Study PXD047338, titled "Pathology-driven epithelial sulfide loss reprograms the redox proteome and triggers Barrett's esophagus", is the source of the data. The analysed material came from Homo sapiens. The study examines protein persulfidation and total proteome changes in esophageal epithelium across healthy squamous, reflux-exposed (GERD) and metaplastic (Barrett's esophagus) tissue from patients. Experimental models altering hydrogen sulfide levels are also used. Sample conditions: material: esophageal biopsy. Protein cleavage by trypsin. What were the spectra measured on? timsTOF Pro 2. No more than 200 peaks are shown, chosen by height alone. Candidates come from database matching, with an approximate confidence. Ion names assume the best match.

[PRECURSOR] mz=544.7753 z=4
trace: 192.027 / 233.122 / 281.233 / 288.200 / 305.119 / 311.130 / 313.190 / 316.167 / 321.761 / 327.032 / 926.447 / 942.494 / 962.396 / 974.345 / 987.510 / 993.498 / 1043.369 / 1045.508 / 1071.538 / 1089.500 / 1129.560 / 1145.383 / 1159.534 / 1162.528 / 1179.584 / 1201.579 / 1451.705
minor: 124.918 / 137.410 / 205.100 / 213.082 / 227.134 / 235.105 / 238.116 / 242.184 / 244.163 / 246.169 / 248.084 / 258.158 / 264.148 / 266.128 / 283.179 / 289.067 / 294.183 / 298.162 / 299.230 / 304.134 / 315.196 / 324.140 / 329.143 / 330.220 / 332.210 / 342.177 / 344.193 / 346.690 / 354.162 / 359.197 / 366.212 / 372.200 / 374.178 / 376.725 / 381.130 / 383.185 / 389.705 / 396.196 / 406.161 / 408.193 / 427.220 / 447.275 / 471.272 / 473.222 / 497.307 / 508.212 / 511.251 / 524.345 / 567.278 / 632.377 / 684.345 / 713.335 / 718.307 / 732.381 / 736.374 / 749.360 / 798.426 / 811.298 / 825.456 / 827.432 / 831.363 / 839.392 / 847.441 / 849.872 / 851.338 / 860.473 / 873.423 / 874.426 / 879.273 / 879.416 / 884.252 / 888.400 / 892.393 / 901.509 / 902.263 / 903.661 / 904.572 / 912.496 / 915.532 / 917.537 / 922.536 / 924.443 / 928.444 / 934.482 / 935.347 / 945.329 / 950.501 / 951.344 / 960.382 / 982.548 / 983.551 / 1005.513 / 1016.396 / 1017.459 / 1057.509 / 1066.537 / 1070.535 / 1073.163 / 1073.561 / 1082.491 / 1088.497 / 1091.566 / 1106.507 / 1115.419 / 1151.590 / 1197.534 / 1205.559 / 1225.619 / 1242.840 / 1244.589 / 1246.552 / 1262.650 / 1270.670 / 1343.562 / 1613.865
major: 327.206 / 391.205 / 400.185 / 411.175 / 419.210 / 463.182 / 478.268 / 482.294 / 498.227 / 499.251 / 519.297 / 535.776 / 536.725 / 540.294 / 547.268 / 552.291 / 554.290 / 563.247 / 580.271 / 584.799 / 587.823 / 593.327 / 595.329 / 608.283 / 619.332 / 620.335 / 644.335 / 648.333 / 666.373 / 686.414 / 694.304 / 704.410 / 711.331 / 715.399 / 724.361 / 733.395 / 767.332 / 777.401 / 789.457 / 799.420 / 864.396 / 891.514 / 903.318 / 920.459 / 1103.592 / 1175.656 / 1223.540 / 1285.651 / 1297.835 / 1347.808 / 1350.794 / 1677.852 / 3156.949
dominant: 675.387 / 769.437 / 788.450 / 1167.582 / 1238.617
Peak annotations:
1167.582	y9
1238.617	y10
769.437	y6
891.514	y7-CH4SO
499.251	b5
400.185	internal-DVNA
535.776	y8^2
519.297	y4
1677.852	y14
478.268	y7^2
694.304	b7-NH3
733.395	y12^2
777.401	internal-PDWHLK
391.205	y3
1103.592	y9-CH4SO
920.459	b9-H2O
711.331	b7
632.377	y5
511.251	internal-PDVQA
329.143	internal-DVN
244.163	y2
374.178	y3-NH3
1070.535	y8
1071.538	y8+i
Top hit: VDVNAPDVQAPDWHLKM(ox)PK - near certain, 99%
Modifications: oxidation on M17; Formula: C97H150N26O29S; Error: -2.8 ppm; Share of listed intensity explained: 26%; Bonds covered: 11 of 18; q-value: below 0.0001; Protein match: Neuroblast differentiation-associated protein AHNAK (AHNAK, Q09666)